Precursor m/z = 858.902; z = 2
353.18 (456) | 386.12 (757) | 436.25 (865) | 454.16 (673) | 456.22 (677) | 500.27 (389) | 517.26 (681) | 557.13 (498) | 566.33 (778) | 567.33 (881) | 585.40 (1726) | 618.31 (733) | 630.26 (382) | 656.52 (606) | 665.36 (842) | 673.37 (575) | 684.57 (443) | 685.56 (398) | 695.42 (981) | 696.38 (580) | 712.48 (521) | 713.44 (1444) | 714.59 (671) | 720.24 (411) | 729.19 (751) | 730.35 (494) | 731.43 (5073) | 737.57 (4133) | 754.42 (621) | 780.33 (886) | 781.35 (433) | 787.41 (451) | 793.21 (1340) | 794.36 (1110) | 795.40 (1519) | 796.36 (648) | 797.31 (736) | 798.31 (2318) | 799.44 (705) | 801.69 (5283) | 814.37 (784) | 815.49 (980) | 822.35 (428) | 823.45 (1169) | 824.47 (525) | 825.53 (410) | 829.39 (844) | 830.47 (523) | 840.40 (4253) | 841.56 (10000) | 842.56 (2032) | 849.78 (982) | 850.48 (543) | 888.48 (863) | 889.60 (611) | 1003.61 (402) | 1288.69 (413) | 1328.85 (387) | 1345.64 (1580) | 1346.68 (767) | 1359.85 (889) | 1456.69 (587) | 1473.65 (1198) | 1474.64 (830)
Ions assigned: y5 673.37 | y13++ or b13++ 737.57 | y6 787.41 | y14++ 801.69 | b8 829.39 | b8 iso1 830.47 | p-H2O++ 849.78 | y7 888.48 | y7 iso1 889.60 | y8 1003.61 | y11 1288.69 | y12 1345.64 | y12 iso1 1346.68 | b13 or y13 1473.65
Best candidate: DKKGGNNDTNWENPK
Confidence: 99%
Could also be: n/a
Share of listed intensity explained: 25%
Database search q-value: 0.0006
From protein: Oligopeptide transport system substrate-binding protein (HNR31_001697, A0A7W0BXU7)
Order not shown by the fragments: G5-N7, W11-K15

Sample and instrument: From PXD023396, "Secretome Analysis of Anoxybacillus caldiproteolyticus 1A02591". This sample is of Thermaerobacillus caldiproteolyticus origin. Secreted proteases of a thermophilic deep-sea hydrothermal vent bacterium were surveyed to understand its role in organic nitrogen degradation. The strain was grown in casein medium and the culture supernatant proteome was analysed in a single run. Experimental condition: strain: 1A02591; material: culture supernatant (secretome); medium: casein medium (0.3% casein, 0.2% yeast extract, artificial seawater, pH 7.5); time: 12 h growth at 55°C; extract: TCA/acetone precipitated proteins, trypsin digest; genome: JAEILW000000000. For digestion, trypsin was used. Spectra from LTQ Orbitrap Elite, fragmentation method CID. Low-resolution MS/MS; allow 0.5 m/z on fragment masses.